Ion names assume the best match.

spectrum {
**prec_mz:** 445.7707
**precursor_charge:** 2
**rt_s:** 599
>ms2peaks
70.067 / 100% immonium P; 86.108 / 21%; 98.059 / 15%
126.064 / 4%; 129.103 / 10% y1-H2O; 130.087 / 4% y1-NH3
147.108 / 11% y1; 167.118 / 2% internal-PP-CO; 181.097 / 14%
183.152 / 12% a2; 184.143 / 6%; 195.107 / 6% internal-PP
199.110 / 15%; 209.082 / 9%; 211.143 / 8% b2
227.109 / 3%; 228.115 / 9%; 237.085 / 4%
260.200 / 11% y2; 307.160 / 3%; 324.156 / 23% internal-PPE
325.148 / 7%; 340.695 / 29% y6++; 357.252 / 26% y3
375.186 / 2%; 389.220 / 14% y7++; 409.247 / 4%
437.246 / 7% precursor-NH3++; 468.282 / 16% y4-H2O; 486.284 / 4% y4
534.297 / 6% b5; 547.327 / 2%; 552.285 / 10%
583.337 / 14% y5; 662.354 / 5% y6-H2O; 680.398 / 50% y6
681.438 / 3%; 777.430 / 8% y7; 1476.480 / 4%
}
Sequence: LPPPEPLK
Confidence in the match: 0.99
Elemental formula: C43H71N9O11; Precursor error: -0.5 ppm; Matched intensity: 73%; Cleavages seen: 7 of 7

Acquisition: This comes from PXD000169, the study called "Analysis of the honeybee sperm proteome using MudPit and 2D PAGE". The sample comes from Apis mellifera. The sample: material: sperm; time: adult male, 2-3 weeks after emergence; method: MudPIT, strong cation exchange then C18, Agilent QTOF. Digestion of the proteins employed trypsin.